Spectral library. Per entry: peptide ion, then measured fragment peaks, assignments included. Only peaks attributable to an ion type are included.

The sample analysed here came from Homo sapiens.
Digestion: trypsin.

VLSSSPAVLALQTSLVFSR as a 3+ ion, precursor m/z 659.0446
282.184 13 b3-18
369.215 35 b4-18
508.291 18 y4
621.370 52 y5
642.353 29 b7
708.404 100 y6
723.420 14 b8-18
741.419 44 b8
809.461 14 y7
919.498 30 y8-18
937.518 28 y8
1032.589 16 y9-18
1050.588 49 y9
1121.629 14 y10
1122.640 18 y10 iso1
How sure: near certain

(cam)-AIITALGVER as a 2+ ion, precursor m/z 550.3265
214.152 14 a2
229.117 1 VE internal
242.148 11 b2
287.135 2 y2-17
355.236 2 b3
438.270 4 b4-18
443.231 1 y4-17
456.283 2 b4
460.251 15 y4
509.301 1 b5-18
556.314 2 y5-17
573.335 28 y5
644.370 30 y6
745.420 64 y7
840.500 3 y8-18
841.474 2 y8-17
858.505 100 y8
971.584 8 y9
How sure: very likely